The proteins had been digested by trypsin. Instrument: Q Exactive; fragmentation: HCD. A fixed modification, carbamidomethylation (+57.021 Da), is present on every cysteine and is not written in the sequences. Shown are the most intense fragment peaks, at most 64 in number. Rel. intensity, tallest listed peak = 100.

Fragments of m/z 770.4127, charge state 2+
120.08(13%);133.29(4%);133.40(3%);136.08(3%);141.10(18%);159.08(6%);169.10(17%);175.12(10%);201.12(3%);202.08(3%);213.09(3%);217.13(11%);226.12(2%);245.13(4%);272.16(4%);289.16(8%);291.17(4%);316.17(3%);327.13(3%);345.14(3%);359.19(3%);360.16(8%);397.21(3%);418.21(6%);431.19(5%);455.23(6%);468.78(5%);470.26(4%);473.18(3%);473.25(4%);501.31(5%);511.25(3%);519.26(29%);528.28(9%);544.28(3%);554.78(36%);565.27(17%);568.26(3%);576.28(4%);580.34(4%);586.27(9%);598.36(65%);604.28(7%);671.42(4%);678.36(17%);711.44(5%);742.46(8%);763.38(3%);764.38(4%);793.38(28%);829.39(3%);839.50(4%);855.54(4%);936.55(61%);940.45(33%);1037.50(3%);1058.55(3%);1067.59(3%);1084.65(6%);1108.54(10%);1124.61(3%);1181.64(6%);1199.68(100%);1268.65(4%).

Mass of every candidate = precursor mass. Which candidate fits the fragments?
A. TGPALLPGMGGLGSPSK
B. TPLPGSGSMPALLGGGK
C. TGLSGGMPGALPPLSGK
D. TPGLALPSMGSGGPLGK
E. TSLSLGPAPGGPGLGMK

C, i.e. TGLSGGMPGALPPLSGK. Ion types: b and y; matched: 1 for A, 0 for B, 15 for C, 0 for D and 0 for E.

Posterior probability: 99%
Peak labels:
- 159.08: b2
- 202.08: int(SGG)
- 226.12: int(PGA)
- 272.16: b3
- 291.17: y3
- 359.19: b4
- 455.23: b6-H2O
- 468.78: y10^2
- 501.31: y5
- 576.28: a7
- 580.34: y6-H2O
- 586.27: b7-H2O
- 598.36: y6
- 604.28: b7
- 711.44: y7
- 829.39: b10
- 839.50: y9
- 936.55: y10
- 1067.59: y11
- 1124.61: y12
- 1181.64: y13